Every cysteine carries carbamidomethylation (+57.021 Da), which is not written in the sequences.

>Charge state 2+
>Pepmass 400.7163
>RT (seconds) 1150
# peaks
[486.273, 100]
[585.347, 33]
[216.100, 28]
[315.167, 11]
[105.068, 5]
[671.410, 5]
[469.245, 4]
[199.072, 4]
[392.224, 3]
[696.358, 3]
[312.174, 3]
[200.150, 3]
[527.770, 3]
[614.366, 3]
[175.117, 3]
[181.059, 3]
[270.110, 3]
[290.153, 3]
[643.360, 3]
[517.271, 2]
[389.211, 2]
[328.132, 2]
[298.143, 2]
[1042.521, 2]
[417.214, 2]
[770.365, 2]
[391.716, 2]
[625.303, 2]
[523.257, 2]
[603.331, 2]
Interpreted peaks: 175.117: y1 +R; 290.153: y2 +D; 389.211: y3 +V; 486.273: y4 +P; 585.347: y5 +V; 216.100: b2 +SQ; 315.167: b3 +V; 469.245: y4-NH3; 696.358: y6-NH3; 199.072: b2-NH3; 298.143: b3-NH3; 391.716: precursor-H2O^2
Peptide call: SQVPVDR [0.95]
Mods: none; Monoisotopic mass: 799.4188 Da; Precursor mass error: -1.0 ppm

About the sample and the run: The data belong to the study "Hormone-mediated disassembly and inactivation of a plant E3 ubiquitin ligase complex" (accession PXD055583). The sample was obtained from Arabidopsis thaliana. Proteins were subjected to digestion with trypsin. Measurements were performed with TripleTOF 5600 as the instrument.